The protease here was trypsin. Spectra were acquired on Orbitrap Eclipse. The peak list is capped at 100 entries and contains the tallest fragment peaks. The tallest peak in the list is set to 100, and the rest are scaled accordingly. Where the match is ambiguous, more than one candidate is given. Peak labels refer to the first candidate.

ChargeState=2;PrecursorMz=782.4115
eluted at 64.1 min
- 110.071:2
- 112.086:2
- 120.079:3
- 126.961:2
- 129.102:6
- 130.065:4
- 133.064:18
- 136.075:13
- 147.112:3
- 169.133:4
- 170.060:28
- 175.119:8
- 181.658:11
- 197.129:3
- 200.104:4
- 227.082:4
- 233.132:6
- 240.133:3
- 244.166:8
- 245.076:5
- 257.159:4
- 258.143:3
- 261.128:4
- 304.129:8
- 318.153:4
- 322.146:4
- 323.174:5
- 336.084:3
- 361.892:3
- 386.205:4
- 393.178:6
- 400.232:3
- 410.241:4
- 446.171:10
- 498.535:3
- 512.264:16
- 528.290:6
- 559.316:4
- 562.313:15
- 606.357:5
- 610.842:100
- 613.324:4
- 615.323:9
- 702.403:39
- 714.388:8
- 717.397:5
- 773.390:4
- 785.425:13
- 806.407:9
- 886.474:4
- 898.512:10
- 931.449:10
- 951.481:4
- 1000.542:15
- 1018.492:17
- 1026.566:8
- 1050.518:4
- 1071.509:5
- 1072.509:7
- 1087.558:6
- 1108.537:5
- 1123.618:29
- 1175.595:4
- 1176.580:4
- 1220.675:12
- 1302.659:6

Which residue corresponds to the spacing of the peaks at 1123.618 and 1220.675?
Peak-to-peak difference 97.057; matches proline (P), residue mass 97.053.

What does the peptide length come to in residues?
Residues: 16.

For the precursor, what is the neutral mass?
Applying (m/z − 1.00728) × 2 yields 1562.808 Da.

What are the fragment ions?
175.119 is y1+, 400.232 is y3+, 528.290 is y5+, 615.323 is y6+, 714.388 is y7+, 785.425 is y8+, 898.512 is y9+, 1026.566 is y11+, 1123.618 is y12+, 562.313 is y12++, 1220.675 is y13+, 610.842 is y13++, 245.076 is b2+, 240.133 is int. AVS-H2O, 258.143 is int. AVS, 323.174 is int. PPGA, 410.241 is int. PGALA, 112.086 is Imm-R-NH3

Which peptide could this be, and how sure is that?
{"EDVPPGALAVSAGPQR": "confident"}

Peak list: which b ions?
b2.

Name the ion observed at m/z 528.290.
The ion y5+ accounts for m/z 528.290: the last 5 residues (AGPQR), charge 1+.